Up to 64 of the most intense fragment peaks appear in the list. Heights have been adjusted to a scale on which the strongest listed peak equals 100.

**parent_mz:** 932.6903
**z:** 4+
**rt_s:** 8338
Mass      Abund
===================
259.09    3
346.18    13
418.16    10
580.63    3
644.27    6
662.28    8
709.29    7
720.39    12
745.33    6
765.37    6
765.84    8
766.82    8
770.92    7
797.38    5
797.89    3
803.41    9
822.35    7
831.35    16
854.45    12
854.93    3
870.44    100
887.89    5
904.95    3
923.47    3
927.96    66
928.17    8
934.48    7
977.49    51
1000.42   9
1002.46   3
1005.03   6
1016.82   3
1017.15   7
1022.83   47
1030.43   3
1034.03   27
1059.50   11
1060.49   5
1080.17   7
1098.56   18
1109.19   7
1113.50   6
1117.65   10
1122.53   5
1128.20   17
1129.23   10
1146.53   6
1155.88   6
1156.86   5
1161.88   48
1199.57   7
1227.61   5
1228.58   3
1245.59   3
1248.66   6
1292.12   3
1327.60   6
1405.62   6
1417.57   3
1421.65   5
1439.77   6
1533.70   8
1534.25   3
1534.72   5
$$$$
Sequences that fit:
1. MLTGSGDPKEEEEEELVDPLTTVREHC[Carbamidomethyl]EQLEK (prob. 0.90)
PTMs: carbamidomethylation on C27
Formula: C155H251N41O61S2
Calculated mass: 3726.7241 Da
Error: +2.2 ppm
Matched intensity: 67%
Backbone bonds with an ion: 15 of 31
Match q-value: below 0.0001
Protein: Cytochrome b-c1 complex subunit 6, mitochondrial (Uqcrh, P99028)
Residues: 9-40
Protein's organism: Mus musculus
Precursor neutral mass: 3726.732 Da
Peak annotations: internal-EE 259.09, b3 346.18, y14 3+ 580.63, b7-H2O 644.27, b7 662.28, y12 2+ 765.37, b14 2+ 766.82, b15-H2O 2+ 822.35, b15 2+ 831.35, y14 2+ 870.44, b16 2+ 887.89, y15 2+ 927.96, p-H2O 4+ 928.17, y16 2+ 977.49, y25 3+ 1022.83, y17 2+ 1034.03, y27 3+ 1080.17, y18 2+ 1098.56, y28 3+ 1109.19, y29 3+ 1128.20, y30 3+ 1161.88, y31 3+ 1199.57, y20 2+ 1227.61, y9 1228.58, y21 2+ 1292.12

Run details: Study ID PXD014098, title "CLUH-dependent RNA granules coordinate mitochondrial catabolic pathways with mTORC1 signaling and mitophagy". The sample comes from Mus musculus. Sample details: material: primary hepatocytes; genotype: liver-specific Cluh knockout. Enzymatic digestion was performed using trypsin. Tandem mass spectra were obtained on Q Exactive by means of HCD fragmentation.